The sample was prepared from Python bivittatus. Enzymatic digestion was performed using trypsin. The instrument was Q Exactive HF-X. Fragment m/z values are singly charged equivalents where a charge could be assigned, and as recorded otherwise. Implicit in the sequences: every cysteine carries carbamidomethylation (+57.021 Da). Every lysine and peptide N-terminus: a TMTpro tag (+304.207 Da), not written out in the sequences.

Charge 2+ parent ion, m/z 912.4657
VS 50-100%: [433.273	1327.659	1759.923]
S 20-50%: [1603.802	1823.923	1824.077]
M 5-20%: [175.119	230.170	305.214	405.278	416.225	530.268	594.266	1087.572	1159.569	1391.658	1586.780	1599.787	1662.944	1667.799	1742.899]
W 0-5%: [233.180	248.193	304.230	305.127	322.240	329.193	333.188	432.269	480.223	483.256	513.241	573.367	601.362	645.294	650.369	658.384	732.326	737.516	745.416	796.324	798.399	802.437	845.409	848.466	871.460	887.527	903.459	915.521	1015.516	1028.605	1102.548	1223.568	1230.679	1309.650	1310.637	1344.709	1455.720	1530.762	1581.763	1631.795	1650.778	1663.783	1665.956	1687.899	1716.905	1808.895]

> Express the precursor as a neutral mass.
Multiplying (m/z − 1.00728) by 2 gives a neutral mass of 1822.917 Da.

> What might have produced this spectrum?
* QPAGSGLISN[Deamidated]NSAM[Oxidation]R [0.95]

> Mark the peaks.
175.119 y1; 305.127 y2-NH3; 305.214 cleaved tag; 329.193 y3-CH4SO; 405.278 a1; 416.225 y4-CH4SO; 433.273 b1; 480.223 y4; 483.256 internal-PAGSGL; 530.268 y5-CH4SO; 573.367 a3; 594.266 y5; 601.362 b3; 645.294 y6-CH4SO; 658.384 b4; 732.326 y7-CH4SO; 745.416 b5; 796.324 y7; 802.437 b6; 845.409 y8-CH4SO; 887.527 a7; 903.459 precursor-H2O 2+; 915.521 b7; 1015.516 y10-CH4SO; 1028.605 b8; 1102.548 y11-CH4SO; 1159.569 y12-CH4SO; 1223.568 y12; 1327.659 y14-CH4SO; 1344.709 b11; 1391.658 y14; 1631.795 b14-H2O; 1823.923 precursor

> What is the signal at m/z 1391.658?
m/z 1391.658 is y14: the last 14 residues (PAGSGLISNNSAMR), charge 1+.

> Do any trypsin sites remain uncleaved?
No, none.